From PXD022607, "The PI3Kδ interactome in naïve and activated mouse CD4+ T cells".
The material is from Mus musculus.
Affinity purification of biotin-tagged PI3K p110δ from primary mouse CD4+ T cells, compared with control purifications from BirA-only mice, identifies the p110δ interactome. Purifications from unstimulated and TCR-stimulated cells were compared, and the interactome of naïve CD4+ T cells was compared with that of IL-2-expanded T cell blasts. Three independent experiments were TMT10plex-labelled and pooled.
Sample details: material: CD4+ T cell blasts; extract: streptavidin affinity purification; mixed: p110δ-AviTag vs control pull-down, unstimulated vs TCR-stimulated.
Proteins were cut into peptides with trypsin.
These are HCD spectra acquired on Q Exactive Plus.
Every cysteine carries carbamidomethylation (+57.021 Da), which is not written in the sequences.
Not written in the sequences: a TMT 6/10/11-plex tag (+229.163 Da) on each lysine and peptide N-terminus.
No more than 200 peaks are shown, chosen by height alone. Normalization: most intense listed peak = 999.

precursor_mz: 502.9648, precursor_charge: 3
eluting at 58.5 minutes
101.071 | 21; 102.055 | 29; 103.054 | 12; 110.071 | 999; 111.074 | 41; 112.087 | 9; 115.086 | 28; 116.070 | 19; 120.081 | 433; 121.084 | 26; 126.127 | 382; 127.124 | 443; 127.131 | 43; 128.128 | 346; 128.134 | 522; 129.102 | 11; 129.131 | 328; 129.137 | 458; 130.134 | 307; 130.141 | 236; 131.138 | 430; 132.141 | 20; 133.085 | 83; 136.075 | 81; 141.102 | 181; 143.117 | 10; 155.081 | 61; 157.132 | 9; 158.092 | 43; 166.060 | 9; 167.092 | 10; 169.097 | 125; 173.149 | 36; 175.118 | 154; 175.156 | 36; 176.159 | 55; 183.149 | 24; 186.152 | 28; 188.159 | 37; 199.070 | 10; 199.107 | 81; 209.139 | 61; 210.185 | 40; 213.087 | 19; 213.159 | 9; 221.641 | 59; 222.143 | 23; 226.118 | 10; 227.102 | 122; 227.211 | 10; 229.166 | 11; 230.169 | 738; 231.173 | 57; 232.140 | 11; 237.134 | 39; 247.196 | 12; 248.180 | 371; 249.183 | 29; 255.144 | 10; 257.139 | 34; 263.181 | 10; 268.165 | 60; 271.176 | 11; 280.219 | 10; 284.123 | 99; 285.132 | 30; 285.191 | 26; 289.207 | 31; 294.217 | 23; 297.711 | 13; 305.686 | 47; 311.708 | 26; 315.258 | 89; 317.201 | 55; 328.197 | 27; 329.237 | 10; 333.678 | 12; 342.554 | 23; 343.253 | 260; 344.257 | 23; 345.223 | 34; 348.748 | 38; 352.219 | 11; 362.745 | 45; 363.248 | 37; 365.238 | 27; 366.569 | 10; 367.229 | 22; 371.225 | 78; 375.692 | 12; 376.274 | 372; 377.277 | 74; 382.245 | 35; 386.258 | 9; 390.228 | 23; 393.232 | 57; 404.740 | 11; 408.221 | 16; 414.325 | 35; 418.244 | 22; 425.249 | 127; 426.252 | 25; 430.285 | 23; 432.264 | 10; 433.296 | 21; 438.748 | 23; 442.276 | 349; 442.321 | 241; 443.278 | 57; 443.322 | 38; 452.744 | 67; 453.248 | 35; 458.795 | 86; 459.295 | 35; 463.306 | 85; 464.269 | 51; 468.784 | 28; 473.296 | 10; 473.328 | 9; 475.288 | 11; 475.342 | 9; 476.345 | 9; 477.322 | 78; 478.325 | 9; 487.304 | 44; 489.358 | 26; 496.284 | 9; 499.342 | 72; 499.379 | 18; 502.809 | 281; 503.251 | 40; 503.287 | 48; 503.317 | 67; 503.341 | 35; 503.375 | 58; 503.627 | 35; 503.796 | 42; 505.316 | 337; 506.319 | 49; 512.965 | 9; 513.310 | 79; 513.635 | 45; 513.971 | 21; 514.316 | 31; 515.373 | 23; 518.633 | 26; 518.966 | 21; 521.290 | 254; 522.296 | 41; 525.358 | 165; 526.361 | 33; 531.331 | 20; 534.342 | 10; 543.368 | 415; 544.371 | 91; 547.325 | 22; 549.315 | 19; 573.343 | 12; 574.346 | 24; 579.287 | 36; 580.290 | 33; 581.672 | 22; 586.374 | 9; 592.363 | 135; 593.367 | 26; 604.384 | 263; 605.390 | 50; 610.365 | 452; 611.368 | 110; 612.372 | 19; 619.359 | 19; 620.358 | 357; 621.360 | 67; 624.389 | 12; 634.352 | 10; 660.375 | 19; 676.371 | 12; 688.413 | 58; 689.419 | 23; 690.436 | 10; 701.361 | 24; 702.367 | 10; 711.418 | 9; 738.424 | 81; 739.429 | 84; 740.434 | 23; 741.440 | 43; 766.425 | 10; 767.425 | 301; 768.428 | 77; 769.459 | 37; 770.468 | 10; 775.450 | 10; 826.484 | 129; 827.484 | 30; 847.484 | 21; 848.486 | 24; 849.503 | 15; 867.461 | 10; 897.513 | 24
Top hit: LVTPEGAPAPGLR (very high)
Modified residues: only the fixed ones | Molecular formula: C65[13C]4H116N17[15N]O19 | Calculated mass: 1505.8769 Da | Share of listed intensity explained: 48% | Cleavages seen: 11 of 12 | Source protein: Mitogen-activated protein kinase kinase kinase kinase 1 (Map4k1, P70218) | Protein positions: 737-749 | Protein's organism: Mus musculus | Measured neutral mass: 1505.873 Da | Residues whose order the peaks leave open: G11-L12
Peak labels: 175.12 y1, 345.22 y3, 442.28 y4, 221.64 y4(2+), 513.31 y5, 610.37 y6, 305.69 y6(2+), 738.42 y8, 867.46 y9, 343.25 b1, 442.32 b2, 543.37 b3, 769.46 b5, 826.48 b6, 897.51 b7, 158.09 y1-17, 271.18 y2-17, 328.20 y3-17, 425.25 y4-17, 496.28 y5-17, 525.36 b3-18, 315.26 a1, 414.33 a2, 515.37 a3, 226.12 internal GAP, 268.17 internal PGL, 284.12 internal PEG, 102.06 imm E, 112.09 imm R-17, 230.17 intact tag, 126.13 reporter ion, 127.12 reporter ion, 127.13 reporter ion, 128.13 reporter ion, 128.13 reporter ion, 129.13 reporter ion, 129.14 reporter ion, 130.13 reporter ion, 130.14 reporter ion, 131.14 reporter ion, 132.14 reporter ion isotope, 222.14 y4(2+) isotope, 231.17 intact tag isotope, 344.26 b1 isotope, 426.25 y4-17 isotope, 443.28 y4 isotope, 443.32 b2 isotope, 514.32 y5 isotope, 526.36 b3-18 isotope, 544.37 b3 isotope, 611.37 y6 isotope, 612.37 y6 2nd isotope, 770.47 b5 isotope, 827.48 b6 isotope